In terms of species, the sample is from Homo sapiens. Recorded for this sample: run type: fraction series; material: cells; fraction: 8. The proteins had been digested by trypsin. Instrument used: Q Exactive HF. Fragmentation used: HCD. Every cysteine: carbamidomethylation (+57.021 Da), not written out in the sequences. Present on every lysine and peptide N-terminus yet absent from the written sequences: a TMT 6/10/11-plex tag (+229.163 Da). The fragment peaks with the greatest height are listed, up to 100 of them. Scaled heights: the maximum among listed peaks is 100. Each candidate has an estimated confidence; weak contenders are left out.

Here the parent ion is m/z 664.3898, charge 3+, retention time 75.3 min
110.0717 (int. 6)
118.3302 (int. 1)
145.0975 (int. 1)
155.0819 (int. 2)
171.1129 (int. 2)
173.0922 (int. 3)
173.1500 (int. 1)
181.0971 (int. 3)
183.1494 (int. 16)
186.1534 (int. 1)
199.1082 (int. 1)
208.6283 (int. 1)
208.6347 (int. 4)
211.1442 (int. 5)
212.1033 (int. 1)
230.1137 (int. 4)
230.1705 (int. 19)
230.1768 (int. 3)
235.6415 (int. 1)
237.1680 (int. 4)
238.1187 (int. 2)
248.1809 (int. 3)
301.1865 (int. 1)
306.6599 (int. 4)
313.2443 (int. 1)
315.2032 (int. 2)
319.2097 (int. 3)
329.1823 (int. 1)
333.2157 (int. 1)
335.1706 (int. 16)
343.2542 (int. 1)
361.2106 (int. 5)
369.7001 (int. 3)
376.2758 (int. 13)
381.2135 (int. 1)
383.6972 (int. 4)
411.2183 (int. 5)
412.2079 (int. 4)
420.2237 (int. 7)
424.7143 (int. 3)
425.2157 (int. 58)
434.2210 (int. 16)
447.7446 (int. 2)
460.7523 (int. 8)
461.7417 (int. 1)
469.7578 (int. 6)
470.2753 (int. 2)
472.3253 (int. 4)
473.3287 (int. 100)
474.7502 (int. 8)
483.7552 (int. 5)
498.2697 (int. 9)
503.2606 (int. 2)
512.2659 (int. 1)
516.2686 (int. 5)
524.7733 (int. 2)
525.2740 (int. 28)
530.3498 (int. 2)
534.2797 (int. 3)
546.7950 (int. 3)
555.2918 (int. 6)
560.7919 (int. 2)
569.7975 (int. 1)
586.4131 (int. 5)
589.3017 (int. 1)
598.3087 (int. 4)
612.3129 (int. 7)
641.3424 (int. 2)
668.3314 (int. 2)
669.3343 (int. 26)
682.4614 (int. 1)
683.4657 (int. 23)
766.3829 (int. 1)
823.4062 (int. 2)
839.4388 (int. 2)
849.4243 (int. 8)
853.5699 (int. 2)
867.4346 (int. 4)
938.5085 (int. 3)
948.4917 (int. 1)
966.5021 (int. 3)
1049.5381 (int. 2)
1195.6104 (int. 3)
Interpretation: MHGGGPTVTAGLPLPK, 99%
Molecular formula: C84[13C]8H153N21[15N]2O23S | Theoretical neutral mass: 1990.1439 Da | Precursor mass error: +1.8 ppm | Matched intensity: 83% | Bonds covered: 15 of 15 | Taxon: Homo sapiens
Matched peaks: 473.3287: y2 | 425.2157: b7-H2O 2+ | 525.2740: b9-H2O 2+ | 669.3343: b5 | 683.4657: y4 | 230.1705: whole tag | 335.1706: b5 2+ | 434.2210: b7 2+ | 183.1494: int(LP-CO) | 376.2758: y1 | 498.2697: b2 | 474.7502: b8-H2O 2+ | 849.4243: b7-H2O | 612.3129: b4 | 110.0717: imm H | 555.2918: b3 | 211.1442: int(LP) | 361.2106: b1 | 586.4131: y3 | 483.7552: b8 2+ | 237.1680: y2 2+ | 867.4346: b7 | 383.6972: b6 2+ | 598.3087: b11 2+ | 230.1137: int(TAG) | 306.6599: b4 2+ | 534.2797: b9 2+ | 966.5021: b8 | 1195.6104: b11 | 938.5085: a8 | 173.0922: int(TA) | 181.0971: int(PT-H2O) | 839.4388: a7 | 171.1129: int(GL) | 641.3424: a5 | 470.2753: a2 | 560.7919: b10-H2O 2+ | 1049.5381: b9-H2O | 853.5699: y6 | 155.0819: int(GP) | 145.0975: int(TA-CO) | 333.2157: a1 | 329.1823: int(VTAG) | 199.1082: int(PT) | 569.7975: b10 2+ | 948.4917: b8-H2O | 589.3017: b11-H2O 2+ | 766.3829: b6 | 212.1033: int(GGP)